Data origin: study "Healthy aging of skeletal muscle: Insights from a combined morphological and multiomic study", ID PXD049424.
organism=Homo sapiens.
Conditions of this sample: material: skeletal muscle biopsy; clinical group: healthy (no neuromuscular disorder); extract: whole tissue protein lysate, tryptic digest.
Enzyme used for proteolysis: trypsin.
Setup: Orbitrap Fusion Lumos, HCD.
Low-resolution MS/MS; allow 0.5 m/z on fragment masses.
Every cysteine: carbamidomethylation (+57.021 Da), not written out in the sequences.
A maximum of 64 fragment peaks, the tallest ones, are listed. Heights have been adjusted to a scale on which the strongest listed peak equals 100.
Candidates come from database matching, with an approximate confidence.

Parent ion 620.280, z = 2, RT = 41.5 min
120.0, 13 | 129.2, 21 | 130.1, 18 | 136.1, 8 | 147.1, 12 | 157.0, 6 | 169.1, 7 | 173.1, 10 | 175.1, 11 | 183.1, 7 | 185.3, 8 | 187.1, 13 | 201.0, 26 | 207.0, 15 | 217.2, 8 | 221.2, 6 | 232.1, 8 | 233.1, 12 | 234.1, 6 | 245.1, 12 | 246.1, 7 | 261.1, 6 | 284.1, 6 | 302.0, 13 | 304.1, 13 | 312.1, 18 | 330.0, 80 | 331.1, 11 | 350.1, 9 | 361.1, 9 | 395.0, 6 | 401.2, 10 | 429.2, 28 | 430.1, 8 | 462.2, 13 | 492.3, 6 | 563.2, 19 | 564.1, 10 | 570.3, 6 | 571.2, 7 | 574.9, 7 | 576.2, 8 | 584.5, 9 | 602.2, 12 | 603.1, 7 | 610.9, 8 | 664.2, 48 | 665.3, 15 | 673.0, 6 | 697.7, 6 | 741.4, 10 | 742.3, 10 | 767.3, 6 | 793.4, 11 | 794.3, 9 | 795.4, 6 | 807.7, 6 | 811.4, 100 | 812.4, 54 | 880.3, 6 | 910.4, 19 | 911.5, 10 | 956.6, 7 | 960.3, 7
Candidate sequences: {"(fo)-GDEVFTTTEGR": "fair"}
Measured neutral mass: 1238.545 Da
Explained peaks: F immonium = 120.0, y1-H2O = 157.0, a2 = 173.1, y1 = 175.1, b2-H2O = 183.1, b2 = 201.0, y2 = 232.1, a3 = 302.0, b3-H2O = 312.1, b3 = 330.0, y3 = 361.1, a4 = 401.2, b4 = 429.2, b4 M+1 = 430.1, y4 = 462.2, y5 = 563.2, y5 M+1 = 564.1, b5 = 576.2, y6 = 664.2, y6 M+1 = 665.3, y7-H2O = 793.4, y7 = 811.4, y7 M+1 = 812.4, y8 = 910.4, y8 M+1 = 911.5